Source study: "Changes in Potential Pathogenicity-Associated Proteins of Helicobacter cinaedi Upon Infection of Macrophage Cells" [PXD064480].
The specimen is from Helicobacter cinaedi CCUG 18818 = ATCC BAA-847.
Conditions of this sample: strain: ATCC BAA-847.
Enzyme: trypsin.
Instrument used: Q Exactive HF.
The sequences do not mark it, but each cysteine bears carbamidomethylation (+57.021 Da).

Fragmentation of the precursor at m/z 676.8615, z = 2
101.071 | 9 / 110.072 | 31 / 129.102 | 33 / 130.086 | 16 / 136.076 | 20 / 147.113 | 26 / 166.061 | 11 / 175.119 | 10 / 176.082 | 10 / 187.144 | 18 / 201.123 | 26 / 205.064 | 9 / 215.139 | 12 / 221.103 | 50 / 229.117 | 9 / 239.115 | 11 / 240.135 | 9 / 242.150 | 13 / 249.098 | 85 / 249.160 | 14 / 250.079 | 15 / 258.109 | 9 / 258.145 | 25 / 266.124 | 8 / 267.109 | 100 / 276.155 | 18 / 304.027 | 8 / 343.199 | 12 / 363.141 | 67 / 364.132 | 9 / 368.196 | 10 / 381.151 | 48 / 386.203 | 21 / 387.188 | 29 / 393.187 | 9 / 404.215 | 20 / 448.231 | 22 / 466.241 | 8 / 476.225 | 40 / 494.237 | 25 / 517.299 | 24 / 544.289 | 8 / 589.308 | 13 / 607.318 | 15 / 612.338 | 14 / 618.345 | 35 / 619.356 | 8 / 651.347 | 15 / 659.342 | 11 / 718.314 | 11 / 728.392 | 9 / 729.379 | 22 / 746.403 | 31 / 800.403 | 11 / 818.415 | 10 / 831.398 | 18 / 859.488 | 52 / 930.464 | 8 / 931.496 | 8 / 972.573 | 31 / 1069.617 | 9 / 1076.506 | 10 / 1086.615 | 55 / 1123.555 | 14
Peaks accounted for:
101.071,Q immonium
110.072,H immonium
129.102,y1-H2O
130.086,y1-NH3
147.113,y1
187.144,internal-TL-CO
215.139,internal-TL
239.115,a2
242.150,internal-LQ
249.098,b2-H2O
258.109,internal-QE
258.145,y2-H2O
267.109,b2
276.155,y2
343.199,internal-LQT
363.141,b3-H2O
368.196,b6++
381.151,b3
386.203,y3-H2O
387.188,y3-NH3
404.215,y3
466.241,a4
476.225,b4-H2O
494.237,b4
517.299,y4
589.308,b5-H2O
607.318,b5
612.338,y10++
618.345,y5
728.392,y6-H2O
729.379,y6-NH3
746.403,y6
818.415,b7-H2O
859.488,y7
931.496,b8-H2O
972.573,y8
1086.615,y9
Peptide: EHNLLQTLQEK, firm
Modifications: none; Elemental formula: C58H97N17O20; Theoretical neutral mass: 1351.7096 Da; Backbone bonds with an ion: 10 of 10; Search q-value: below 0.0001; From protein: site-specific DNA-methyltransferase (adenine-specific) (HCBAA847_2191, A0AAI8MQA0); Residues: 8-18; Precursor neutral mass: 1351.708 Da; Residues whose order the peaks leave open: none